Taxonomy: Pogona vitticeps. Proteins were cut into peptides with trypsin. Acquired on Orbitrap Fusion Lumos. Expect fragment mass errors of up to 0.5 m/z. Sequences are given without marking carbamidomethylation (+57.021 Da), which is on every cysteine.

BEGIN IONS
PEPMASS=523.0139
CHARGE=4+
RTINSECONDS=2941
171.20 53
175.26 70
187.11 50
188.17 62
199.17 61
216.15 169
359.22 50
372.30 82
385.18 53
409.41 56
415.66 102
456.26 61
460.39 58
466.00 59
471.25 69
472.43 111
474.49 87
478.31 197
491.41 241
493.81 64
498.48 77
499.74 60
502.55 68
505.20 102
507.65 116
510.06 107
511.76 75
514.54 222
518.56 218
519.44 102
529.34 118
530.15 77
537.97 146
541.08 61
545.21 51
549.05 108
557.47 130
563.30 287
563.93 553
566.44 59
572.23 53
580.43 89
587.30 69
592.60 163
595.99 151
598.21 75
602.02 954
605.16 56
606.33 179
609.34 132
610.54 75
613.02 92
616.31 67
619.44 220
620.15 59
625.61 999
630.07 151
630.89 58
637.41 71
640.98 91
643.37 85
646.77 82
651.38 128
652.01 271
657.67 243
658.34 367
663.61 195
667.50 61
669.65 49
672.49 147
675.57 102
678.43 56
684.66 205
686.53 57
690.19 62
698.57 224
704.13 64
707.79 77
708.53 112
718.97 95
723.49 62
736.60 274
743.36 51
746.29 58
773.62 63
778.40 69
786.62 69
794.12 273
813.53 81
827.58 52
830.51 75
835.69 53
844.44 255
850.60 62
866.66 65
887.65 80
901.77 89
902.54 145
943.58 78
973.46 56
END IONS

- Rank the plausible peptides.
  TNADTDGLVKMLSHKSTDR
Confidence: 99%

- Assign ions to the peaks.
  175.26 = y1, 478.31 = y4, 606.33 = y5, 743.36 = y6, 372.30 = y6++, 830.51 = y7, 943.58 = y8, 537.97 = y9++, 602.02 = y10++, 651.38 = y11++, 736.60 = y13++, 794.12 = y14++, 844.44 = y15++, 625.61 = y17+++, 663.61 = y18+++, 216.15 = b2, 385.18 = b4-NH3, 658.34 = b7-NH3, 188.17 = a2, 472.43 = y8++ or y12+++, 518.56 = prec-H2O++++

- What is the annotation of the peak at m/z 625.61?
  m/z: 625.61 | Ion: y17+++ | Description: the last 17 residues (ADTDGLVKMLSHKSTDR), charge 3+

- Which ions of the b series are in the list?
  b2.